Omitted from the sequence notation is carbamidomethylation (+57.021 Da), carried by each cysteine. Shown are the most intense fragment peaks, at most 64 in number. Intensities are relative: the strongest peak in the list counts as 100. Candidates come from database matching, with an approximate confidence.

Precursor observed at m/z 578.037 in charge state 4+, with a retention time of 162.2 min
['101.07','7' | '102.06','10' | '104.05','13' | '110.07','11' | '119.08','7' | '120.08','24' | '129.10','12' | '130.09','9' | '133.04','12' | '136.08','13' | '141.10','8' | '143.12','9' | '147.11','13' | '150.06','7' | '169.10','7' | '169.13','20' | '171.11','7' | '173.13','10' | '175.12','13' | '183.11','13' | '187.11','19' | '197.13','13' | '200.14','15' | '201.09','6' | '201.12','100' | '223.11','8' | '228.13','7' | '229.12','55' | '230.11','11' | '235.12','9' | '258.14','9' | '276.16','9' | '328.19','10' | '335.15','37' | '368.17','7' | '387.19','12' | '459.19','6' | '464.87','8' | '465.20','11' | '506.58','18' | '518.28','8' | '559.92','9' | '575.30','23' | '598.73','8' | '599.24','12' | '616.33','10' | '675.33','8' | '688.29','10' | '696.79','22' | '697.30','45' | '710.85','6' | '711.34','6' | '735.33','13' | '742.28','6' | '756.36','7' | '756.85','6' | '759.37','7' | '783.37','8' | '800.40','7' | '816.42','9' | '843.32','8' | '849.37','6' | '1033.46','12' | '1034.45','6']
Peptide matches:
* DLVTQQLPHLMPSNCGLEEK [0.99]
Modifications: only the fixed ones | Chemical formula: C98H161N27O33S2 | Calculated monoisotopic mass: 2308.1192 Da | Organism: Homo sapiens | Neutral mass: 2308.119 Da | Residues whose order the peaks leave open: D1-L2, T4-M11, P12-S13, L17-E18
Peak assignments:
m/z 201.12: a2
m/z 229.12: b2
m/z 575.30: y5
m/z 147.11: y1
m/z 104.05: imm(M)
m/z 735.33: y6
m/z 129.10: y1-H2O
m/z 387.19: y3-H2O
m/z 133.04: imm(C(cam))
m/z 1033.46: y9
m/z 110.07: imm(H)
m/z 328.19: b3
m/z 102.06: imm(E)
m/z 258.14: y2-H2O
m/z 130.09: y1-NH3
m/z 276.16: y2
m/z 518.28: y4
m/z 101.07: imm(Q)
m/z 368.17: y6²⁺
m/z 849.37: y7

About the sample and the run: The sample analysed here came from Homo sapiens. The sample: material: colorectal tissue, microdissected cells (FFPE); clinical group: adenoma. Cleaved with trypsin. Fragmentation mode: HCD.